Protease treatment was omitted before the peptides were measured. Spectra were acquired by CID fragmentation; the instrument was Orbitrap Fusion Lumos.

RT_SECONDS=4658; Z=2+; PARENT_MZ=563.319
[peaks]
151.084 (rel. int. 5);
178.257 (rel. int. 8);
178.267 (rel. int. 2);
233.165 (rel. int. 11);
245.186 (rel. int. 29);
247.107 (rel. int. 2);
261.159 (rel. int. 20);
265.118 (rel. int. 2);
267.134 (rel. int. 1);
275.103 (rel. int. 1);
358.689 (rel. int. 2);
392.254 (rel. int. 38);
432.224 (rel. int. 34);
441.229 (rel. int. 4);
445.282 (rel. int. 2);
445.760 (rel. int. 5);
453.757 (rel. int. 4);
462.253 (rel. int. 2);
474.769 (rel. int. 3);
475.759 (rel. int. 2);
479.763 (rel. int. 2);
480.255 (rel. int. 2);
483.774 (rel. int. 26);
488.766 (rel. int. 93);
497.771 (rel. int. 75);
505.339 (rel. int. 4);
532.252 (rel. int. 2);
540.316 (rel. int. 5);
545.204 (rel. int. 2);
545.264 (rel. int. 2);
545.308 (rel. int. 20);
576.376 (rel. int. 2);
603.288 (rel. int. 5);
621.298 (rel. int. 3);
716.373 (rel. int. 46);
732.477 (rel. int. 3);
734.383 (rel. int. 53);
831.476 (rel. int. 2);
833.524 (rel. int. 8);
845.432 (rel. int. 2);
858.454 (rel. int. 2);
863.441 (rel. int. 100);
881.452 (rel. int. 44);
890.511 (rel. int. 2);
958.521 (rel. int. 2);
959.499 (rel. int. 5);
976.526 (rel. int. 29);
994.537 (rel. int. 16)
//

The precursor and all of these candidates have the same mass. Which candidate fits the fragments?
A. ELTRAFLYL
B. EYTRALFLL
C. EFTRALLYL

Selected: B, EYTRALFLL.

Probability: 99%
Ion assignments: y2 +LL 245.186, y3 +F 392.254, y4 +L 505.339, y5 +A 576.376, y6 +R 732.477, y7 +T 833.524, b5 621.298, b6 +L 734.383, b7 +F 881.452, b7^2 441.229, b8 +L 994.537, b8^2 497.771, b2-18 275.103, b4-18 532.252, b5-18 603.288, b6-18 716.373, b6-18^2 358.689, b7-18 863.441, b7-18^2 432.224, b8-18 976.526, b8-18^2 488.766, a2 265.118, internal LF-28 233.165, internal LF 261.159, internal ALFL 445.282